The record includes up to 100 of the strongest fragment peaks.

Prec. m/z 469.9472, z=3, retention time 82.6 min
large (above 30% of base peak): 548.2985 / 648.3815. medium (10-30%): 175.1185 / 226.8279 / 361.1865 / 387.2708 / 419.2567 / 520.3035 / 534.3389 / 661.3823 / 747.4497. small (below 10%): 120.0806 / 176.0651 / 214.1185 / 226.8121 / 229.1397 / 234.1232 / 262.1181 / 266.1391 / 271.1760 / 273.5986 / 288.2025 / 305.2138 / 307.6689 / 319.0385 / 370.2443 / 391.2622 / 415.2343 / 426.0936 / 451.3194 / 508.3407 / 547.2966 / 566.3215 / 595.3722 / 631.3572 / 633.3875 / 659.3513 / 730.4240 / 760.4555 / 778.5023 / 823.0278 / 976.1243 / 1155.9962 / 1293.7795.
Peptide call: (+304.21)-NEIVNFVLR (prob. 0.99)
Elemental formula: C58[13C]7H107N15[15N]2O17
Error: -0.6 ppm
Backbone bonds with an ion: 8 of 8
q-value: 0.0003
Precursor neutral mass: 1406.820 Da
Interpreted peaks:
immonium F 120.08
y1 175.12
internal-VN 214.12
internal-NF-CO 234.12
internal-NF 262.12
y2-NH3 271.18
y2 288.20
cleaved tag 305.21
internal-VNF 361.19
y3-NH3 370.24
y3 387.27
a1 391.26
b1 419.26
a2 520.30
y4 534.34
b2 548.30
y5-NH3 631.36
a3 633.39
y5 648.38
b3 661.38
y6-NH3 730.42
y6 747.45
b4 760.46

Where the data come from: Proteolytic enzyme: trypsin. Spectrometer: Orbitrap Fusion Lumos.